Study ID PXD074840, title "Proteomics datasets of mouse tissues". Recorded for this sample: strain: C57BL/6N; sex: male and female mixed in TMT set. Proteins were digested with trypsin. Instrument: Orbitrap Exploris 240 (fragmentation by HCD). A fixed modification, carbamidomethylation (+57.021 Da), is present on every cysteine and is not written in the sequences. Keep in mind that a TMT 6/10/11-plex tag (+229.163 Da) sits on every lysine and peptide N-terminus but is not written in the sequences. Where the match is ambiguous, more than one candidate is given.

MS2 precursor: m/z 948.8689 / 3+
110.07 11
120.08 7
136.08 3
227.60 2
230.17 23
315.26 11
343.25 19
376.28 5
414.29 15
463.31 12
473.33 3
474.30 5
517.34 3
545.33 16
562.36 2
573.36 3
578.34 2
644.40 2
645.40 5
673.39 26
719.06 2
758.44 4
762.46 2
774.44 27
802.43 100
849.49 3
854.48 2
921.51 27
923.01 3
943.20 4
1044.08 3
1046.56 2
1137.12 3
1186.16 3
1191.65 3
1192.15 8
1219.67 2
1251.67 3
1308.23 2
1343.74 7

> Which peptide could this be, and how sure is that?
1) IMVANIEEVLQRGEALSALDSK [0.99]

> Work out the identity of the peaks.
intact tag at 230.17, a1 at 315.26, b1 at 343.25, y1 at 376.28, y2 at 463.31, b2 at 474.30, b3 at 573.36, y3 at 578.34, b4 at 644.40, b5 at 758.44, y5 at 762.46, y6 at 849.49, y15^2 at 923.01, precursor-17^3 at 943.20, y17^2 at 1044.08, y20^2 at 1186.16, b20^2 at 1191.65, b20^2 iso1 at 1192.15, y10 at 1219.67, y21^2 at 1251.67